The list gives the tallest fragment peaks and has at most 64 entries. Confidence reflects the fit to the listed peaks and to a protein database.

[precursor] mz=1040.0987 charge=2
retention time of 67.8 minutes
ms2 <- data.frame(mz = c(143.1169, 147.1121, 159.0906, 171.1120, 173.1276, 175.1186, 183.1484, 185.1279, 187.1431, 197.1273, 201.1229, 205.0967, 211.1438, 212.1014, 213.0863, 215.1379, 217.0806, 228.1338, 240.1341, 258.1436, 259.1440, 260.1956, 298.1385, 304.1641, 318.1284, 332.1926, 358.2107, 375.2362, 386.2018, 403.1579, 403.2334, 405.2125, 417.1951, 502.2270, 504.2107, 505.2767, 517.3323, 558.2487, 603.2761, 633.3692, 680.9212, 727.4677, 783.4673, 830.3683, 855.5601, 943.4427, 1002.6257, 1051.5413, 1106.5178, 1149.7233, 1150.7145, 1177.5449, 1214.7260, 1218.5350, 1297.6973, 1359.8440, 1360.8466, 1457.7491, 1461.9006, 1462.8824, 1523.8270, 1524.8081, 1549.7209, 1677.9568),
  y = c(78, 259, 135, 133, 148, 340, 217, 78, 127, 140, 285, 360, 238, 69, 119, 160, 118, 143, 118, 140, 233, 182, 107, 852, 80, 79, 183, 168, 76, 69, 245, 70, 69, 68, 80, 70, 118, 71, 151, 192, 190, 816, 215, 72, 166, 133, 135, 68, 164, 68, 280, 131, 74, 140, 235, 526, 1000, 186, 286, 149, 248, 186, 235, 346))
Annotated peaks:
147.11,y1 +K
260.20,y2 +I
517.33,y5 +GTV
727.47,y7 +PI
855.56,y8 +K
1002.63,y9 +F
1359.84,y12 +PIF
205.10,b2 +FG
304.16,b3 +V
403.23,b4 +V
375.24,a4
240.13,int. GTV-H2O
258.14,int. GTV
318.13,int. SET
358.21,int. PIF
417.20,int. VSET
505.28,int. PIFF
633.37,int. PIFFK
Proposed peptides:
- FGVVSETPIFFKPIGTVIK (confident)
Formula: C102H159N21O25 | Calculated mass: 2078.1816 Da | Precursor error: +0.6 ppm | Intensity explained: 37% | Backbone bonds with an ion: 10 of 18 | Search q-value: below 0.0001 | Protein: Protein fucoxanthin chlorophyll a/c protein (Lhcr6, B7G4U8) | Position in protein: 232-250 | Organism: Phaeodactylum tricornutum | Neutral mass: 2078.183 Da | Order not shown by the fragments: F1-G2, S5-T7, P8-F10, P13-I14, G15-V17

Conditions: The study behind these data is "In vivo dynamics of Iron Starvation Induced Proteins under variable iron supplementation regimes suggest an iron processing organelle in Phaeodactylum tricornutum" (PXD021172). Sample organism: Phaeodactylum tricornutum. Conditions of this sample: material: cells. Proteins were subjected to digestion with trypsin. Instrument | Q Exactive Plus.